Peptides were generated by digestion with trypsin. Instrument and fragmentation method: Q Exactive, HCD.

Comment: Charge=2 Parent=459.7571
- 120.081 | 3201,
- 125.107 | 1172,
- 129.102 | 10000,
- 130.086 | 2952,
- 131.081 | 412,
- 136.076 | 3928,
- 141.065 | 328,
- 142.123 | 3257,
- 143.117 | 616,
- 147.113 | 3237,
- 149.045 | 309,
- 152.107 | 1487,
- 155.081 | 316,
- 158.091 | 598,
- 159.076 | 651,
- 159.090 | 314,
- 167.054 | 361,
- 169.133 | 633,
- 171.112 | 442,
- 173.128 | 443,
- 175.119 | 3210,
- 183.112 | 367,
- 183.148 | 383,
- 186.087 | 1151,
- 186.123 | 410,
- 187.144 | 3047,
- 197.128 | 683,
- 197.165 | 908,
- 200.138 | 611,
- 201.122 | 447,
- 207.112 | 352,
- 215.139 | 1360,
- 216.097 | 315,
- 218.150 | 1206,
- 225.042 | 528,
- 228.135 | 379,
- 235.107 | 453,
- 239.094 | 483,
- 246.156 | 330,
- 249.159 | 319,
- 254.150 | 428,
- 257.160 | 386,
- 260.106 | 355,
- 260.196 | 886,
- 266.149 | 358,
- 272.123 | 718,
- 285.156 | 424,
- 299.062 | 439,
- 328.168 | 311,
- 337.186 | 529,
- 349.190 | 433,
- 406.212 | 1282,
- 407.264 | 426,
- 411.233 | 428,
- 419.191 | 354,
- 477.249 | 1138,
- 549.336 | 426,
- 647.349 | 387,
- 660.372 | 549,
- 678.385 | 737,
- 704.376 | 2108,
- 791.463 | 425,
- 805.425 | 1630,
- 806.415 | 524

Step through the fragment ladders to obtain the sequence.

With a charge of 2+, the precursor at m/z 459.7571 amounts to 917.500 Da as a neutral molecule.

Here is the y series, read from the C-terminus and starting from water plus a proton (19.018):
y1 147.113: +128.095 = K
y2 218.150: +71.037 = A
y3 349.190: +131.040 = M
y4 406.212: +57.022 = G
y5 477.249: +71.037 = A
y7 647.349: +170.100 = possibly A + V, or G + L/I (order not shown)
y8 704.376: +57.027 = G
y9 805.425: +101.049 = T
From the last y ion to the intact peptide (MH+): 113.08 = L/I

These steps get as far as LTG[170.100]AGMAK, leaving the gaps open. Mass does not tell L from I, so L stands for either.

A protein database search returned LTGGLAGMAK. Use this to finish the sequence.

The gap of 170.100 is GL, calculated 170.106.
Whole peptide: calculated 917.500 Da, measured 917.500.

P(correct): 0.99
Peak identities: 129.10 -> y1-H2O, 130.09 -> y1-NH3, 147.11 -> y1, 187.14 -> a2, 197.13 -> b2-H2O, 200.14 -> y2-H2O, 201.12 -> y2-NH3, 215.14 -> b2, 216.10 -> TGG internal, 218.15 -> y2, 228.14 -> GGL internal, 254.15 -> b3-H2O, 260.11 -> AGM internal, 349.19 -> y3, 406.21 -> y4, 477.25 -> y5, 647.35 -> y7, 704.38 -> y8, 805.43 -> y9